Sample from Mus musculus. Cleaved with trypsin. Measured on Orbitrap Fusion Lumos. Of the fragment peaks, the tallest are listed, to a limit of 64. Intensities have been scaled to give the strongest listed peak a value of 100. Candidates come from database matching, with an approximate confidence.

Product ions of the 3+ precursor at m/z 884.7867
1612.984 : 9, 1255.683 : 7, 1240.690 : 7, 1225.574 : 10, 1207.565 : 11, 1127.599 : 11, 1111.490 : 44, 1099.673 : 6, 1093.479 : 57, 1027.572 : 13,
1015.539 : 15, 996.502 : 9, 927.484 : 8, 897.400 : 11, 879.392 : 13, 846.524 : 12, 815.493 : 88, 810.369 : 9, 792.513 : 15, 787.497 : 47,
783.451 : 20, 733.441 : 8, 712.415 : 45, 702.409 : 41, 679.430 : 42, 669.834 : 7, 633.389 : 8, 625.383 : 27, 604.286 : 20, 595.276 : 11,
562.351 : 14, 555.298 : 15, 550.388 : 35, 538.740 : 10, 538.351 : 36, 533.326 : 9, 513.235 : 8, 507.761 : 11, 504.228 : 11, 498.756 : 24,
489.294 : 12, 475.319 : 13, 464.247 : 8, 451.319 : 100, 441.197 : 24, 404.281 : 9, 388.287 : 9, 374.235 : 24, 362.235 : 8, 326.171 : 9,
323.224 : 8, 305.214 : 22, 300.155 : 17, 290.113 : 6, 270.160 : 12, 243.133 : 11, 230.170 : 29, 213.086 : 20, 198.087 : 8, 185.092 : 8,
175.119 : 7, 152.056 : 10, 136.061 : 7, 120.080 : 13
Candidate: [TMTpro]-S[Phospho]PPSGSQSLLEGIMTASSSK[TMTpro], fair, 65%; else [TMTpro]-SPPS[Phospho]GSQSLLEGIMTASSSK[TMTpro], speculative, 30%
The peaks do not settle the modification site.
Species: Mus musculus; Precursor neutral mass: 2651.338 Da
Identified fragments (best match):
  300.155 LEG internal
  305.214 whole tag
  451.319 y1
  538.351 y2
  625.383 y3
  712.415 y4
  783.451 y5
  810.369 b5
  879.392 b6-H2O
  897.400 b6
  927.484 b7-H3PO4
  1015.539 y7
  1127.599 b9-H3PO4
  1207.565 b9-H2O
  1225.574 b9
  1240.690 b10-H3PO4